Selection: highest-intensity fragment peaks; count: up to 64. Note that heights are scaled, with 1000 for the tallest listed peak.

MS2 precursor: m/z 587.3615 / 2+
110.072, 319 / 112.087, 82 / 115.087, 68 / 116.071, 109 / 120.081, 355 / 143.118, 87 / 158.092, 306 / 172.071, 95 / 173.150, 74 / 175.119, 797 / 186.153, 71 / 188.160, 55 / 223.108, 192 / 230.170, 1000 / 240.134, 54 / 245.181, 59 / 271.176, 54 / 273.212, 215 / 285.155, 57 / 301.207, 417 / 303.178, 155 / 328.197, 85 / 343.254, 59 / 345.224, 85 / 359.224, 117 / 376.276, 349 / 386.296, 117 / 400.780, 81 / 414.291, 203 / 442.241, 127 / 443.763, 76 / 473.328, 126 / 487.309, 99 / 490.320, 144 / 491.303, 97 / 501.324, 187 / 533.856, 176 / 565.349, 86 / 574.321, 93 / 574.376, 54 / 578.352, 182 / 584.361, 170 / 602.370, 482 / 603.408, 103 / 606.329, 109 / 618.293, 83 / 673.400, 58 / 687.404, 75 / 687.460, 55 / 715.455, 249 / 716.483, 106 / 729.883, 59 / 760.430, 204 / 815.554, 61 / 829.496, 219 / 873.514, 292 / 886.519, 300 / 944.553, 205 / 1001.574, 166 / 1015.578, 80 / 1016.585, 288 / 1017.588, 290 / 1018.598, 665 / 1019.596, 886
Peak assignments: 175.12: y1 +R, 345.22: y3 +GL, 673.40: y6 +TLN, 760.43: y7 +S, 873.51: y8 +I, 301.21: b1 +(+229.16)-A, 414.29: b2 +I, 501.32: b3 +S, 602.37: b4 +T, 715.46: b5 +L, 829.50: b6 +N, 886.52: b7 +G, 158.09: y1-NH3, 271.18: y2-NH3, 328.20: y3-NH3, 442.24: y4-NH3, 584.36: b4-H2O, 273.21: a1, 386.30: a2, 473.33: a3, 574.38: a4, 687.46: a5, 578.35: precursor-H2O 2+, 285.16: int(LNG), 112.09: immonium R-NH3, 230.17: tag ion
Assignment: (+229.16)-AISTLNGLR
Confidence in the match: secure
Precursor error: +0.4 ppm; Bond coverage: 8 of 8; Protein: ELAV-like protein 1 (Elavl1, B5DF91); Location: 77-85; Residues the ladder does not order: none

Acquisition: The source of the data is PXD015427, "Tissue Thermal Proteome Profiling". The biological material was derived from Rattus norvegicus. The protein sample was treated with trypsin for digestion. Instrument = Q Exactive; fragmentation = HCD.